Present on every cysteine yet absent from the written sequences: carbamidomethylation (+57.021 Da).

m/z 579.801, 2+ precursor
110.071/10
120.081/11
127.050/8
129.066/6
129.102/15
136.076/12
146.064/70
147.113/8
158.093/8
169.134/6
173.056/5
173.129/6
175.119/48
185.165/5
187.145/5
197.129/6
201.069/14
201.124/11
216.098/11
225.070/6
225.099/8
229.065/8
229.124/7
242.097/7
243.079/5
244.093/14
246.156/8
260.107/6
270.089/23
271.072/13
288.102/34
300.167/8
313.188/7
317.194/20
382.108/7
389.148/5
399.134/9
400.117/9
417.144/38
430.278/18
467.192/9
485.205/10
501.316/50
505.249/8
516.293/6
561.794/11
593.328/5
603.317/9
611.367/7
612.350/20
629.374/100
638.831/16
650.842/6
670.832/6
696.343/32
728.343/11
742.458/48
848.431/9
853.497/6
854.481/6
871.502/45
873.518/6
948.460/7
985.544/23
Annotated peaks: 146.06 = a1, 158.09 = y1-NH3, 175.12 = y1, 216.10 = int. NE-CO, 244.09 = int. NE, 246.16 = y2, 260.11 = a2, 270.09 = b2-H2O, 271.07 = b2-NH3, 288.10 = b2, 300.17 = y3-NH3, 313.19 = int. IQA, 317.19 = y3, 389.15 = a3, 399.13 = b3-H2O, 400.12 = b3-NH3, 417.14 = b3, 430.28 = y4, 501.32 = y5, 612.35 = y6-NH3, 629.37 = y6, 742.46 = y7, 853.50 = y8-H2O, 854.48 = y8-NH3, 871.50 = y8, 985.54 = y9
Top hit: [Acetyl]-MNEIQAIAAR - 60%
Precursor neutral mass: 1157.587 Da

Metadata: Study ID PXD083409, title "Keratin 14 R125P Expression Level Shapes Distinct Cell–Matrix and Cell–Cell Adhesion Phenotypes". This sample is of Homo sapiens origin. Conditions of this sample: material: integrin adhesion complexes from keratinocytes; time: 72 h culture; extract: DTBP-crosslinked integrin adhesion complex isolation, in-gel trypsin digestion. Enzyme used for proteolysis: trypsin. MS instrument: Q Exactive HF.